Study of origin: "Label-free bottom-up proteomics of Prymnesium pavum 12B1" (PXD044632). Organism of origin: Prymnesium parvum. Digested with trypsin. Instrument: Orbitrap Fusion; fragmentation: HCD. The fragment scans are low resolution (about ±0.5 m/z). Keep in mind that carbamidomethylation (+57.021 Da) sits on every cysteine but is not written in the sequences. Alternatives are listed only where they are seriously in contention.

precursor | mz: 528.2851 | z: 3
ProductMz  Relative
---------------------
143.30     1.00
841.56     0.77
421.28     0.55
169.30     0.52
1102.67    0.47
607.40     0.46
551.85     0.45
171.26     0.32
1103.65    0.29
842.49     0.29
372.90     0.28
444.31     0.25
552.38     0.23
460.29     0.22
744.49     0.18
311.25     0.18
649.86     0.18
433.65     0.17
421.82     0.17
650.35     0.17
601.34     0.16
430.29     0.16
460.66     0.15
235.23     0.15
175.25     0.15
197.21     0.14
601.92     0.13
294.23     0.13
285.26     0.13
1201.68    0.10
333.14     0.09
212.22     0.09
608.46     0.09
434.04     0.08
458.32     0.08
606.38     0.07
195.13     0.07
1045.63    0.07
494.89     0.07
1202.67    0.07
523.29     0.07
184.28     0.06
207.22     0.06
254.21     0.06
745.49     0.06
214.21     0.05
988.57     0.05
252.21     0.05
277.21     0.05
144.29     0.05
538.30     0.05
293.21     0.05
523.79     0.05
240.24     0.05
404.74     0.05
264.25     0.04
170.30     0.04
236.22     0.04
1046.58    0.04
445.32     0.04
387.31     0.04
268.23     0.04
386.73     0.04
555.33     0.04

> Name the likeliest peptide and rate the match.
#1 GINPVGGFPHYGLVR, confident, 99%

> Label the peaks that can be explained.
a2 or b3²⁺ 143.30, y7 841.56, y7²⁺ 421.28, y10 1102.67, y5 607.40, y10²⁺ 551.85, b2 171.26, y10 M+1 1103.65, y7 M+1 842.49, y6²⁺ 372.90, y4 444.31, y6 744.49, y12²⁺ 649.86, y12³⁺ 433.65, y11²⁺ 601.34, y1 175.25, b3 285.26, y11 1201.68, y5 M+1 608.46, y9 1045.63, y8²⁺ 494.89, y11 M+1 1202.67, y9²⁺ 523.29, y6 M+1 745.49, y8 988.57, b6 538.30, y9 M+1 1046.58, y4 M+1 445.32, y3 387.31, b3-NH3 268.23

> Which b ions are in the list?
b2, b3 and b6.

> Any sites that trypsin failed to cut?
None.